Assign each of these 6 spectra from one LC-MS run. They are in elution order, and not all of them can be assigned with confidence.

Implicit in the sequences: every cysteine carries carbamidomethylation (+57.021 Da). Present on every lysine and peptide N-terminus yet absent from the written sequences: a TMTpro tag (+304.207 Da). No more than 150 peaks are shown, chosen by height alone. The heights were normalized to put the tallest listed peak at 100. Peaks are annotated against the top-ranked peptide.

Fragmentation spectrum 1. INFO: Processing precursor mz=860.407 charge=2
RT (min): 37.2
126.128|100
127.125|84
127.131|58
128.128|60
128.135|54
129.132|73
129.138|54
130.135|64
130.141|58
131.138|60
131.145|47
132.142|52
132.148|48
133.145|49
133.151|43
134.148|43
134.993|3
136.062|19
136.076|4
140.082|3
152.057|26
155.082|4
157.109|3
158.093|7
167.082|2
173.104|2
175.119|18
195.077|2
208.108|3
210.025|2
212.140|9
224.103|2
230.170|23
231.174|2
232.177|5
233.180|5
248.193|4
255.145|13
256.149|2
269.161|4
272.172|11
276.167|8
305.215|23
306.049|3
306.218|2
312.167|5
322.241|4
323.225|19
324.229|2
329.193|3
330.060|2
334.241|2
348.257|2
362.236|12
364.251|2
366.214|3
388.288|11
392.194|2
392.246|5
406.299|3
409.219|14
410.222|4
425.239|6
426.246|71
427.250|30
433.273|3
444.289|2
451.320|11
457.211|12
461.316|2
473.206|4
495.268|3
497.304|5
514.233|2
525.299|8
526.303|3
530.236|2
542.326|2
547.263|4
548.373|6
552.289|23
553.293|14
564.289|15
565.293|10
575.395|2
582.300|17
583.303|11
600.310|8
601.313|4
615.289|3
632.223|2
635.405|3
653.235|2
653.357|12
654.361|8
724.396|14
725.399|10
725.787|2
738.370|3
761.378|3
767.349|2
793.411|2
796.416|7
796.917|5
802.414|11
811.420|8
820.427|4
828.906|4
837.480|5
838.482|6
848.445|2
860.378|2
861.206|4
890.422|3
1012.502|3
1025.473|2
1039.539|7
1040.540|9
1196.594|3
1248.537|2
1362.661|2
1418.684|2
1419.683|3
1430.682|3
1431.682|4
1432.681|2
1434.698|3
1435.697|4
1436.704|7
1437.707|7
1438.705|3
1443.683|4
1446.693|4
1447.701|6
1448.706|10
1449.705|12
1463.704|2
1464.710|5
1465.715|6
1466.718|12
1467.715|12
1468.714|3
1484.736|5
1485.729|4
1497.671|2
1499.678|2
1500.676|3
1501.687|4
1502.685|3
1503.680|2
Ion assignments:
* 175.119 = y1
* 272.172 = y2
* 329.193 = y3
* 426.246 = y4
* 362.236 = b1
* 525.299 = b2
* 653.357 = b3
* 724.396 = b4
* 837.480 = b5
* 1039.539 = b7
* 157.109 = y1-H2O
* 158.093 = y1-NH3
* 255.145 = y2-NH3
* 312.167 = y3-NH3
* 409.219 = y4-NH3
* 495.268 = y5-H3PO4
* 582.300 = y6-H3PO4
* 334.241 = a1
* 497.304 = a2
* 136.076 = Imm-Y
* 305.215 = whole tag
* 126.128 = reporter ion
* 127.125 = reporter ion
* 127.131 = reporter ion
* 128.128 = reporter ion
* 128.135 = reporter ion
* 129.132 = reporter ion
* 129.138 = reporter ion
* 130.135 = reporter ion
* 130.141 = reporter ion
* 131.138 = reporter ion
* 131.145 = reporter ion
* 132.142 = reporter ion
* 132.148 = reporter ion
* 133.145 = reporter ion
* 133.151 = reporter ion
* 134.148 = reporter ion
* 256.149 = y2-NH3 M+1
* 306.218 = whole tag M+1
* 410.222 = y4-NH3 M+1
* 427.250 = y4 M+1
* 526.303 = b2 M+1
* 583.303 = y6-H3PO4 M+1
* 654.361 = b3 M+1
* 725.399 = b4 M+1
* 838.482 = b5 M+1
* 1040.540 = b7 M+1
Possible peptides:
1. GYQALSDSS(+79.97)PGPR picked at isotope +1 [0.95]
PTMs: phosphorylation on S9

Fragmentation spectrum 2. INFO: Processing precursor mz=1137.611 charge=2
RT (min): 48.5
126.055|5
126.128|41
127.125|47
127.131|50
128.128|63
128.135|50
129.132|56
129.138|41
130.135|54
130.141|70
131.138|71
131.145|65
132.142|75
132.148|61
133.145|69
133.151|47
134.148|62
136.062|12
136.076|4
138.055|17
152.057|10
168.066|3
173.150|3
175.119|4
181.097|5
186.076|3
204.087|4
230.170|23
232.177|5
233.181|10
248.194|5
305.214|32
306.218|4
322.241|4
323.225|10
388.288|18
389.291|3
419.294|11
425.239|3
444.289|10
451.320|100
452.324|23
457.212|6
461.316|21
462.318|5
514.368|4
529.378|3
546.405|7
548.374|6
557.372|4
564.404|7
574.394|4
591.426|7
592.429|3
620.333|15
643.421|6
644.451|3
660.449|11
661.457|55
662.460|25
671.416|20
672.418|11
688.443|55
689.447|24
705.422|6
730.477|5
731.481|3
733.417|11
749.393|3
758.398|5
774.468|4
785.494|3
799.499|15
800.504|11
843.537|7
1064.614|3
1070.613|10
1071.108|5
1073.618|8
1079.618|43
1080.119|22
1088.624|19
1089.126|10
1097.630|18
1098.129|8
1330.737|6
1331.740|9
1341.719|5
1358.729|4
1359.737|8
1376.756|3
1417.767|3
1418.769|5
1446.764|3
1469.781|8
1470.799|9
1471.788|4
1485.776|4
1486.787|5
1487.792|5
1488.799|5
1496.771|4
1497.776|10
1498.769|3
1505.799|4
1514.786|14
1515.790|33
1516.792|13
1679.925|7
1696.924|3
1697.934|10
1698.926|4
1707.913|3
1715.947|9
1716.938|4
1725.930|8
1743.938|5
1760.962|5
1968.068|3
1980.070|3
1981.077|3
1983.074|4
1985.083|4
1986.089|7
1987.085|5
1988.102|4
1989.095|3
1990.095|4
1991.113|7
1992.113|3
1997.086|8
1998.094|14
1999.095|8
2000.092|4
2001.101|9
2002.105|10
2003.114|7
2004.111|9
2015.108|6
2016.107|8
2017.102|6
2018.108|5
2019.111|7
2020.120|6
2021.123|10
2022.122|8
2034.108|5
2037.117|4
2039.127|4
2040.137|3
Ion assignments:
* 451.320 = y1
* 564.404 = y2
* 661.457 = y3
* 461.316 = b1
* 574.394 = b2
* 688.443 = b3
* 785.494 = b4
* 1358.729 = b11
* 730.477 = y4-H3PO4
* 1487.792 = y13-H3PO4
* 557.372 = b2-NH3
* 671.416 = b3-NH3
* 1341.719 = b11-NH3
* 1514.786 = b13-H3PO4
* 546.405 = a2
* 660.449 = a3
* 1330.737 = a11
* 305.214 = whole tag
* 126.128 = reporter ion
* 127.125 = reporter ion
* 127.131 = reporter ion
* 128.128 = reporter ion
* 128.135 = reporter ion
* 129.132 = reporter ion
* 129.138 = reporter ion
* 130.135 = reporter ion
* 130.141 = reporter ion
* 131.138 = reporter ion
* 131.145 = reporter ion
* 132.142 = reporter ion
* 132.148 = reporter ion
* 133.145 = reporter ion
* 133.151 = reporter ion
* 134.148 = reporter ion
* 306.218 = whole tag M+1
* 452.324 = y1 M+1
* 462.318 = b1 M+1
* 662.460 = y3 M+1
* 672.418 = b3-NH3 M+1
* 689.447 = b3 M+1
* 731.481 = y4-H3PO4 M+1
* 1331.740 = a11 M+1
* 1359.737 = b11 M+1
* 1488.799 = y13-H3PO4 M+1
* 1515.790 = b13-H3PO4 M+1
* 1516.792 = b13-H3PO4 M+2
Possible peptides:
1. RINPPSSGGTSSS(+79.97)PIK picked at isotope +1 [0.85]
PTMs: phosphorylation on S13

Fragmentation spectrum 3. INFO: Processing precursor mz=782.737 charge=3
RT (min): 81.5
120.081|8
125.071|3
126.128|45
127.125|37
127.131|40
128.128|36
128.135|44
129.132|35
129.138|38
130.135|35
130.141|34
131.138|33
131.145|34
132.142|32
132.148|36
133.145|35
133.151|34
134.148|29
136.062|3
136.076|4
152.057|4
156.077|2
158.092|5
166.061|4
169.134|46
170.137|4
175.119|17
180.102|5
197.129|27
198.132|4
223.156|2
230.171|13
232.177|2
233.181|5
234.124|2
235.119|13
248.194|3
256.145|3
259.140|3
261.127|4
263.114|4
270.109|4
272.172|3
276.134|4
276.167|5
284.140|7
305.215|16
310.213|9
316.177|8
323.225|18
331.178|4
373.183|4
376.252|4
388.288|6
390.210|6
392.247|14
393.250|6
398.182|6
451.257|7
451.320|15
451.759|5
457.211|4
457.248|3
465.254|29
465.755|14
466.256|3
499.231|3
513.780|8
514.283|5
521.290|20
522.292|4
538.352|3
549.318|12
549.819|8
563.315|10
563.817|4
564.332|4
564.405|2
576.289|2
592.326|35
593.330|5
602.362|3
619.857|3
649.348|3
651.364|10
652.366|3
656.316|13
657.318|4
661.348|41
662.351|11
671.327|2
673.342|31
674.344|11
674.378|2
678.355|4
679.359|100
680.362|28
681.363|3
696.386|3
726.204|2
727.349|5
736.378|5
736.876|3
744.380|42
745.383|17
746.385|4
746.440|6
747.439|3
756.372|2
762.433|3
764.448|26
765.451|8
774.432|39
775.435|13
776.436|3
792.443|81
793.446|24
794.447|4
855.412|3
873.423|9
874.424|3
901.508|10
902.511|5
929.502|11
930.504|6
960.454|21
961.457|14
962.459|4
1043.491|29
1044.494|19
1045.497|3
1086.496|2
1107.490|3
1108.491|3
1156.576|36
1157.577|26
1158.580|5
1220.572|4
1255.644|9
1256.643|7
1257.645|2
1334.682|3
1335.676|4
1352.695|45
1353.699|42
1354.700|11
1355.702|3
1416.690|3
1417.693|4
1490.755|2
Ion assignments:
* 175.119 = y1
* 276.167 = y2
* 390.210 = y3
* 576.289 = y4
* 673.342 = y5
* 744.380 = y6
* 873.423 = y7
* 960.454 = y8
* 1107.490 = y9
* 1220.572 = y10
* 1416.690 = y12
* 392.247 = b1
* 521.290 = b2
* 592.326 = b3
* 679.359 = b4
* 792.443 = b5
* 929.502 = b6
* 465.254 = b6²⁺
* 513.780 = b7²⁺
* 563.315 = b8²⁺
* 619.857 = b9²⁺
* 158.092 = y1-NH3
* 259.140 = y2-NH3
* 373.183 = y3-NH3
* 656.316 = y5-NH3
* 727.349 = y6-NH3
* 855.412 = y7-H2O
* 1043.491 = y9-CH4SO
* 1156.576 = y10-CH4SO
* 1255.644 = y11-CH4SO
* 1352.695 = y12-CH4SO
* 661.348 = b4-H2O
* 774.432 = b5-H2O
* 564.332 = a3
* 651.364 = a4
* 764.448 = a5
* 901.508 = a6
* 169.134 = internal PV-CO
* 197.129 = internal PV
* 235.119 = internal HP
* 256.145 = internal PW-CO
* 261.127 = internal LM(+15.99)
* 284.140 = internal PW
* 310.213 = internal PVL
* 398.182 = internal PWN
* 457.248 = internal PVLM(+15.99)
* 499.231 = internal PWNT
* 305.215 = whole tag
* 126.128 = reporter ion
* 127.125 = reporter ion
* 127.131 = reporter ion
* 128.128 = reporter ion
* 128.135 = reporter ion
* 129.132 = reporter ion
* 129.138 = reporter ion
* 130.135 = reporter ion
* 130.141 = reporter ion
* 131.138 = reporter ion
* 131.145 = reporter ion
* 132.142 = reporter ion
* 132.148 = reporter ion
* 133.145 = reporter ion
* 133.151 = reporter ion
* 134.148 = reporter ion
* 170.137 = internal PV-CO M+1
* 198.132 = internal PV M+1
* 393.250 = b1 M+1
* 465.755 = b6²⁺ M+1
* 466.256 = b6²⁺ M+2
* 514.283 = b7²⁺ M+1
* 522.292 = b2 M+1
* 563.817 = b8²⁺ M+1
* 593.330 = b3 M+1
* 652.366 = a4 M+1
* 657.318 = y5-NH3 M+1
* 662.351 = b4-H2O M+1
* 674.344 = y5 M+1
* 680.362 = b4 M+1
* 681.363 = b4 M+2
* 745.383 = y6 M+1
* 746.385 = y6 M+2
* 765.451 = a5 M+1
* 775.435 = b5-H2O M+1
* 776.436 = b5-H2O M+2
* 793.446 = b5 M+1
* 794.447 = b5 M+2
* 874.424 = y7 M+1
* 902.511 = a6 M+1
* 930.504 = b6 M+1
* 961.457 = y8 M+1
* 962.459 = y8 M+2
* 1044.494 = y9-CH4SO M+1
* 1045.497 = y9-CH4SO M+2
* 1108.491 = y9 M+1
* 1157.577 = y10-CH4SO M+1
* 1158.580 = y10-CH4SO M+2
* 1256.643 = y11-CH4SO M+1
* 1257.645 = y11-CH4SO M+2
* 1353.699 = y12-CH4SO M+1
* 1354.700 = y12-CH4SO M+2
* 1355.702 = y12-CH4SO M+3
* 1417.693 = y12 M+1
Possible peptides:
1. SEASLHPVLM(+15.99)SEAPWNTR picked at isotope +1 [0.99]
PTMs: oxidation on M10

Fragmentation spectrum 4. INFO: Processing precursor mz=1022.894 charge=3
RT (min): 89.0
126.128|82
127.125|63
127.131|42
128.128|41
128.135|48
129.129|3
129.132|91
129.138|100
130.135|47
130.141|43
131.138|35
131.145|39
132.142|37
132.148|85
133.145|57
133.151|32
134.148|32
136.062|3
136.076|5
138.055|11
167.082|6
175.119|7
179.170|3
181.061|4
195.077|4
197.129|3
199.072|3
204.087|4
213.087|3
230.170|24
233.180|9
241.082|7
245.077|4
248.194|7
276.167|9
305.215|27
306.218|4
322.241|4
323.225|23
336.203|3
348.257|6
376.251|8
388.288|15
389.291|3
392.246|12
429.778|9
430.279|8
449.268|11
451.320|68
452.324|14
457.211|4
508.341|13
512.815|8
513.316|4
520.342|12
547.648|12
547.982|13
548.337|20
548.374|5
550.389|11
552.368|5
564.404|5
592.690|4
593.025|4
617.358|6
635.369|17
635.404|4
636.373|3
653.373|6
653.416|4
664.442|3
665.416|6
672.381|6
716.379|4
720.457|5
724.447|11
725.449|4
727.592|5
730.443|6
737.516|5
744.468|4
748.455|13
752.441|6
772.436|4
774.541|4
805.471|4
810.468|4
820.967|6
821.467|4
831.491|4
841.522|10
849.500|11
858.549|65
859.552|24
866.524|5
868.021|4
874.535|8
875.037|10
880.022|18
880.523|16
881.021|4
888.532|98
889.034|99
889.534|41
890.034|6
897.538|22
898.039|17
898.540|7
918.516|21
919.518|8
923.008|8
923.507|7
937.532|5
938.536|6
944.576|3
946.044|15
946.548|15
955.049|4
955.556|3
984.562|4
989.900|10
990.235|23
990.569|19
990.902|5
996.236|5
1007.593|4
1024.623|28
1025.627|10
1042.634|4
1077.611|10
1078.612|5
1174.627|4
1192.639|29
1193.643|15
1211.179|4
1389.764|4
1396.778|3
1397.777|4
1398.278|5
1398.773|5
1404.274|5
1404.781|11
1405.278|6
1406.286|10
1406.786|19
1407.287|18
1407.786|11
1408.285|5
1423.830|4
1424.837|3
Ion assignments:
* 451.320 = y1
* 508.341 = y2
* 664.442 = y3
* 858.549 = y5
* 429.778 = y5²⁺
* 392.246 = b1
* 449.268 = b2
* 548.337 = b3
* 635.369 = b4
* 748.455 = b5
* 849.500 = b6
* 1077.611 = b8
* 1192.639 = b9
* 923.008 = b15²⁺
* 744.468 = y4-NH3
* 841.522 = y5-NH3
* 1024.623 = y7-H3PO4
* 512.815 = y7-H3PO4²⁺
* 1423.830 = y11-H3PO4
* 888.532 = y14-H3PO4²⁺
* 946.044 = y15-H3PO4²⁺
* 617.358 = b4-H2O
* 730.443 = b5-H2O
* 831.491 = b6-H2O
* 944.576 = b7-H2O
* 1174.627 = b9-H2O
* 520.342 = a3
* 720.457 = a5
* 989.900 = p-H3PO4³⁺
* 197.129 = internal PV
* 213.087 = internal DP
* 653.373 = internal PVRTAQ
* 305.215 = whole tag
* 126.128 = reporter ion
* 127.125 = reporter ion
* 127.131 = reporter ion
* 128.128 = reporter ion
* 128.135 = reporter ion
* 129.129 = reporter ion
* 129.132 = reporter ion
* 129.138 = reporter ion
* 130.135 = reporter ion
* 130.141 = reporter ion
* 131.138 = reporter ion
* 131.145 = reporter ion
* 132.142 = reporter ion
* 132.148 = reporter ion
* 133.145 = reporter ion
* 133.151 = reporter ion
* 134.148 = reporter ion
* 306.218 = whole tag M+1
* 430.279 = y5²⁺ M+1
* 452.324 = y1 M+1
* 513.316 = y7-H3PO4²⁺ M+1
* 636.373 = b4 M+1
* 859.552 = y5 M+1
* 889.034 = y14-H3PO4²⁺ M+1
* 889.534 = y14-H3PO4²⁺ M+2
* 890.034 = y14-H3PO4²⁺ M+3
* 923.507 = b15²⁺ M+1
* 946.548 = y15-H3PO4²⁺ M+1
* 990.235 = p-H3PO4³⁺ M+1
* 990.569 = p-H3PO4³⁺ M+2
* 990.902 = p-H3PO4³⁺ M+3
* 1025.627 = y7-H3PO4 M+1
* 1078.612 = b8 M+1
* 1193.643 = b9 M+1
* 1424.837 = y11-H3PO4 M+1
Possible peptides:
1. SGVSITIDDPVRTAQVPS(+79.97)PPRGK picked at isotope +1 [0.99]
PTMs: phosphorylation on S18

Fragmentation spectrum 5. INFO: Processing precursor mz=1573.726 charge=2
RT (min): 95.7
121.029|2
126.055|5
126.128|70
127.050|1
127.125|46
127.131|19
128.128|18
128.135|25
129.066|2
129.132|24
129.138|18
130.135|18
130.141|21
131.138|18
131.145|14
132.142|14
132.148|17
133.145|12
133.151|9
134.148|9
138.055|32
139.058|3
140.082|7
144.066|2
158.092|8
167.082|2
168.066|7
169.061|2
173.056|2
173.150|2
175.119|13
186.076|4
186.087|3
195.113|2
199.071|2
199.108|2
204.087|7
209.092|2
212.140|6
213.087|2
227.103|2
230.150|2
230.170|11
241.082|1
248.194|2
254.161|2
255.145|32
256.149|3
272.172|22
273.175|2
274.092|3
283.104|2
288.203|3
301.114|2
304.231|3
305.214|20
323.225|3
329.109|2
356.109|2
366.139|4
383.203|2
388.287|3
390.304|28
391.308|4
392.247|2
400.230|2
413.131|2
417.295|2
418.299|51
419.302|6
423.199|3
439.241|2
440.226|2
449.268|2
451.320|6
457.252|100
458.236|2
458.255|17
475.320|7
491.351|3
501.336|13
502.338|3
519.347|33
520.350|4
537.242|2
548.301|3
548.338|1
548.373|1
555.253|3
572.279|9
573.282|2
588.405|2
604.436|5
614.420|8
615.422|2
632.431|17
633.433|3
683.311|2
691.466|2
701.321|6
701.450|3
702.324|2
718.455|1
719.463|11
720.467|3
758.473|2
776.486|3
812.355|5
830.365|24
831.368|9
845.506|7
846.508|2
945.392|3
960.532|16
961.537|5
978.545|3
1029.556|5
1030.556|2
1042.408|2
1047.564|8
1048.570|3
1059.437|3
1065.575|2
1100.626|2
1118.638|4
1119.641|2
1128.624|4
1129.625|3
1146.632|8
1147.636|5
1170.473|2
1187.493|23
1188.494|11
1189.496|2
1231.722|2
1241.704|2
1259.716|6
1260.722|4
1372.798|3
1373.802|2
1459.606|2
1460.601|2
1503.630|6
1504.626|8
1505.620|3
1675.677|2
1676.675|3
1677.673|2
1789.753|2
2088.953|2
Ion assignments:
* 175.119 = y1
* 272.172 = y2
* 400.230 = y3
* 457.252 = y4
* 572.279 = y5
* 701.321 = y6
* 830.365 = y7
* 945.392 = y8
* 1059.437 = y9
* 1187.493 = y11
* 1503.630 = y14
* 1675.677 = y16
* 418.299 = b1
* 519.347 = b2
* 632.431 = b3
* 719.463 = b4
* 776.486 = b5
* 978.545 = b7
* 158.092 = y1-NH3
* 254.161 = y2-H2O
* 255.145 = y2-NH3
* 383.203 = y3-NH3
* 439.241 = y4-H2O
* 440.226 = y4-NH3
* 555.253 = y5-NH3
* 683.311 = y6-H2O
* 812.355 = y7-H2O
* 1042.408 = y9-NH3
* 1170.473 = y11-NH3
* 501.336 = b2-H2O
* 614.420 = b3-H2O
* 701.450 = b4-H2O
* 758.473 = b5-H2O
* 845.506 = b6-H2O
* 960.532 = b7-H2O
* 1047.564 = b8-H3PO4
* 1146.632 = b9-H3PO4
* 1259.716 = b10-H3PO4
* 1372.798 = b11-H3PO4
* 390.304 = a1
* 491.351 = a2
* 604.436 = a3
* 691.466 = a4
* 129.066 = internal GA
* 173.056 = internal GD
* 186.087 = internal AN
* 301.114 = internal AND
* 305.214 = whole tag
* 126.128 = reporter ion
* 127.125 = reporter ion
* 127.131 = reporter ion
* 128.128 = reporter ion
* 128.135 = reporter ion
* 129.132 = reporter ion
* 129.138 = reporter ion
* 130.135 = reporter ion
* 130.141 = reporter ion
* 131.138 = reporter ion
* 131.145 = reporter ion
* 132.142 = reporter ion
* 132.148 = reporter ion
* 133.145 = reporter ion
* 133.151 = reporter ion
* 134.148 = reporter ion
* 256.149 = y2-NH3 M+1
* 273.175 = y2 M+1
* 391.308 = a1 M+1
* 419.302 = b1 M+1
* 458.255 = y4 M+1
* 502.338 = b2-H2O M+1
* 520.350 = b2 M+1
* 573.282 = y5 M+1
* 615.422 = b3-H2O M+1
* 633.433 = b3 M+1
* 702.324 = y6 M+1
* 720.467 = b4 M+1
* 831.368 = y7 M+1
* 846.508 = b6-H2O M+1
* 961.537 = b7-H2O M+1
* 1048.570 = b8-H3PO4 M+1
* 1147.636 = b9-H3PO4 M+1
* 1188.494 = y11 M+1
* 1189.496 = y11 M+2
* 1260.722 = b10-H3PO4 M+1
* 1373.802 = b11-H3PO4 M+1
* 1504.626 = y14 M+1
* 1505.620 = y14 M+2
* 1676.675 = y16 M+1
* 1677.673 = y16 M+2
Possible peptides:
1. LTLSGSDS(+79.97)VILGDTTNGANDEEDGQPR picked at isotope +1 [0.70]
2. LTLSGS(+79.97)DSVILGDTTNGANDEEDGQPR picked at isotope +1 [0.25]
The doubt is over which residue is modified.

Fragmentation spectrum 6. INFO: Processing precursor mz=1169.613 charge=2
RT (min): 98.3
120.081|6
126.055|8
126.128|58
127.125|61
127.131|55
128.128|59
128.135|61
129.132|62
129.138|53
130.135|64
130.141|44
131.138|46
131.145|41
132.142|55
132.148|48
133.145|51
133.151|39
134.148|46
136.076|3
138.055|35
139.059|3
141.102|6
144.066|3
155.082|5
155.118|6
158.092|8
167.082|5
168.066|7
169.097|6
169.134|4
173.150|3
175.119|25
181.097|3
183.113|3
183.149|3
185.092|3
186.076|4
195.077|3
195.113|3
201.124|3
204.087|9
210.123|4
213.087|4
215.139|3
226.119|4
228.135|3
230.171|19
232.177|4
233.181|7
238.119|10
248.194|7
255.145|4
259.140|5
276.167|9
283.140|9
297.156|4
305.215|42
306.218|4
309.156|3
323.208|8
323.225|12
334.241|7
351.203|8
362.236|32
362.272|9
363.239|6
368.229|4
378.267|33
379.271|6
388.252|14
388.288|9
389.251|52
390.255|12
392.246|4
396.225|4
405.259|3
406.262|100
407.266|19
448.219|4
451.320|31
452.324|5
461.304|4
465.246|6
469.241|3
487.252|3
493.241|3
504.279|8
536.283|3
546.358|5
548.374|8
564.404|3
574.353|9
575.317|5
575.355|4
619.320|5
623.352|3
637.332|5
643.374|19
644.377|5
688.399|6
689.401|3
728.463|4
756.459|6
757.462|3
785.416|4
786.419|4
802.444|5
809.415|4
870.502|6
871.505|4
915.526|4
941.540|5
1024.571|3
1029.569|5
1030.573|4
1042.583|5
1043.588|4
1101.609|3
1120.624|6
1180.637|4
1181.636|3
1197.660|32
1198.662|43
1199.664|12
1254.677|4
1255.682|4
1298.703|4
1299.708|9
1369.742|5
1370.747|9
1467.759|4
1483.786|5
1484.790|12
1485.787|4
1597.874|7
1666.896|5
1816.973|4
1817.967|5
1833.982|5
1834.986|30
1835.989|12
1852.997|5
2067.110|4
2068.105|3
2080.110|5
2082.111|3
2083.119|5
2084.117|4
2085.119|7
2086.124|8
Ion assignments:
* 175.119 = y1
* 276.167 = y2
* 389.251 = y3
* 504.279 = y4
* 575.317 = y5
* 688.399 = y6
* 802.444 = y7
* 915.526 = y8
* 1029.569 = y9
* 1197.660 = y11
* 1298.703 = y12
* 1369.742 = y13
* 1483.786 = y14
* 406.262 = b1
* 574.353 = b3
* 158.092 = y1-NH3
* 259.140 = y2-NH3
* 487.252 = y4-NH3
* 785.416 = y7-NH3
* 1180.637 = y11-NH3
* 1833.982 = y18-H3PO4
* 643.374 = b4-H3PO4
* 756.459 = b5-H3PO4
* 870.502 = b6-H3PO4
* 941.540 = b7-H3PO4
* 1042.583 = b8-H3PO4
* 378.267 = a1
* 546.358 = a3
* 283.140 = internal PAN
* 396.225 = internal PANI
* 623.352 = internal PANINL
* 305.215 = whole tag
* 126.128 = reporter ion
* 127.125 = reporter ion
* 127.131 = reporter ion
* 128.128 = reporter ion
* 128.135 = reporter ion
* 129.132 = reporter ion
* 129.138 = reporter ion
* 130.135 = reporter ion
* 130.141 = reporter ion
* 131.138 = reporter ion
* 131.145 = reporter ion
* 132.142 = reporter ion
* 132.148 = reporter ion
* 133.145 = reporter ion
* 133.151 = reporter ion
* 134.148 = reporter ion
* 306.218 = whole tag M+1
* 379.271 = a1 M+1
* 390.255 = y3 M+1
* 407.266 = b1 M+1
* 575.355 = b3 M+1
* 644.377 = b4-H3PO4 M+1
* 689.401 = y6 M+1
* 757.462 = b5-H3PO4 M+1
* 786.419 = y7-NH3 M+1
* 871.505 = b6-H3PO4 M+1
* 1030.573 = y9 M+1
* 1043.588 = b8-H3PO4 M+1
* 1181.636 = y11-NH3 M+1
* 1198.662 = y11 M+1
* 1199.664 = y11 M+2
* 1299.708 = y12 M+1
* 1370.747 = y13 M+1
* 1484.790 = y14 M+1
* 1485.787 = y14 M+2
* 1834.986 = y18-H3PO4 M+1
* 1835.989 = y18-H3PO4 M+2
Possible peptides:
1. TPAS(+79.97)INATPANINLADLTR picked at isotope +1 [0.99]
PTMs: phosphorylation on S4

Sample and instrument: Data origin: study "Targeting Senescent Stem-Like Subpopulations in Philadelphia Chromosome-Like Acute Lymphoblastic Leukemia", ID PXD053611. Sample origin: Mus musculus. Conditions of this sample: run type: fraction series; material: leukemia cells from xenograft; health: CRLF2-rearranged Ph-like B-cell acute lymphoblastic leukemia; treatment: ruxolitinib in vivo; extract: TiO2 phosphopeptide enrichment; mixed channels: ruxolitinib 0, 3, 7, 28, 56 days in two xenograft models; fraction: 19. Digestion of the proteins employed trypsin. Data were collected with HCD fragmentation on Q Exactive HF.